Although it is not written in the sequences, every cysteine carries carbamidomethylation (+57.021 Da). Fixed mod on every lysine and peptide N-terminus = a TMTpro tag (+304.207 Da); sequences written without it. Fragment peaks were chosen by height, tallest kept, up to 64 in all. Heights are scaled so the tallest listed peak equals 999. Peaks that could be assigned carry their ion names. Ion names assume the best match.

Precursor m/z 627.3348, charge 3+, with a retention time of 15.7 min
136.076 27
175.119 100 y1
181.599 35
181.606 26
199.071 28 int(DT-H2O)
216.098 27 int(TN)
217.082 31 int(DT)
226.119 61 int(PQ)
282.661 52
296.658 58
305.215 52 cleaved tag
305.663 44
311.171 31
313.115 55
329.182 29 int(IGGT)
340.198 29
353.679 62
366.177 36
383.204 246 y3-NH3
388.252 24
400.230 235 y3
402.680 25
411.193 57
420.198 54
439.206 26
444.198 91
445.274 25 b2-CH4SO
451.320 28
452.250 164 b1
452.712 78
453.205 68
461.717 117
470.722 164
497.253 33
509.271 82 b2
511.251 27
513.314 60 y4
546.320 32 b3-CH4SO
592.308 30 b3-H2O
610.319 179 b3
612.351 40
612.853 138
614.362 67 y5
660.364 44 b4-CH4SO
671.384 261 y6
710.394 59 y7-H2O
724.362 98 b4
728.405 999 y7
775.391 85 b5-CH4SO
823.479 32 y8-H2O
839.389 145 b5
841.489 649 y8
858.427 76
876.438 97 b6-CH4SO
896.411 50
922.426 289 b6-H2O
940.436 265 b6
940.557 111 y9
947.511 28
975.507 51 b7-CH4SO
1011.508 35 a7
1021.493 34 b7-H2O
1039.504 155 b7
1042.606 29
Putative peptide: M(+15.99)GTNDTVIGGTLPQR
ID confidence: 99%
Modifications: oxidation on M1
Formula: C72[13C]7H135N21[15N]2O27S
Calculated monoisotopic mass: 1878.9794 Da
Mass error: +1.7 ppm
Bond coverage: 13 of 14
Neutral mass: 1878.983 Da
Peptide ends: one end was not made by the enzyme
Order not shown by the fragments: P13-Q14

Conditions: Sample source (organism): Mus musculus. The proteins were cleaved with trypsin. Instrument: Orbitrap Eclipse; fragmentation: HCD.